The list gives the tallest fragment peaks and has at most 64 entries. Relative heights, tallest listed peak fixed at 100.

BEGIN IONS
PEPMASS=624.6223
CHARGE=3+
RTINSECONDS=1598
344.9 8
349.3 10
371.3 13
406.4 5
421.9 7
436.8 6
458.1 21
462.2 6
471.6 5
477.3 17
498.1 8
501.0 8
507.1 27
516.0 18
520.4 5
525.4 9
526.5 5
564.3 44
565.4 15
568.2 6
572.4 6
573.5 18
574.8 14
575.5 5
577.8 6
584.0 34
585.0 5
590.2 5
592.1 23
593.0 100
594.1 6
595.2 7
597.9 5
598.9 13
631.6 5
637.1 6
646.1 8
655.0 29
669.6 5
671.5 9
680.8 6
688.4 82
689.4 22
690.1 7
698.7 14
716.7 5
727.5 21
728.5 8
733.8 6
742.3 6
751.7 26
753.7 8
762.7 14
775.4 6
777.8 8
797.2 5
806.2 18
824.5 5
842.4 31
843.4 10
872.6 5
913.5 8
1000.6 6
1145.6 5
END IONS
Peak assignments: 349.3 = y3 +SSR; 477.3 = y4 +Q; 564.3 = y5 +S; 727.5 = y6 +Y; 842.4 = y7 +D; 421.9 = y7 2+; 913.5 = y8 +A; 1000.6 = y9 +S; 501.0 = y9 2+; 593.0 = y11 2+ +PS; 751.7 = y14 2+ +PGY; 371.3 = b3 +K[Carbamidomethyl]GQ; 525.4 = b5 +PG; 688.4 = b6 +Y; 344.9 = b6 2+; 872.6 = b8 +PS; 436.8 = b8 2+; 516.0 = b10 2+ +SA; 1145.6 = b11 +D; 573.5 = b11 2+; 655.0 = b12 2+ +Y; 698.7 = b13 2+ +S; 762.7 = b14 2+ +Q; 824.5 = y7-H2O; 584.0 = y11-H2O 2+; 671.5 = b6-NH3; 646.1 = b12-H2O 2+; 565.4 = y5 13C; 689.4 = b6 13C; 728.5 = y6 13C; 843.4 = y7 13C
Suggested sequence: K[Carbamidomethyl]GQPGYPSSADYSQSSR
Estimated confidence: 45%
Also possible: [Carbamidomethyl]-KGQPGYPSSADYSQSSR - 25%
Localization is not certain.

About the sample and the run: Species listed for the study: Mus musculus and Rattus norvegicus. Experimental condition: material: brain membrane fraction; treatment: affinity purification with anti-RTN4R; method: Orbitrap Elite, CID top10. Proteins were cut into peptides with trypsin. Low-resolution MS/MS; allow 0.5 m/z on fragment masses.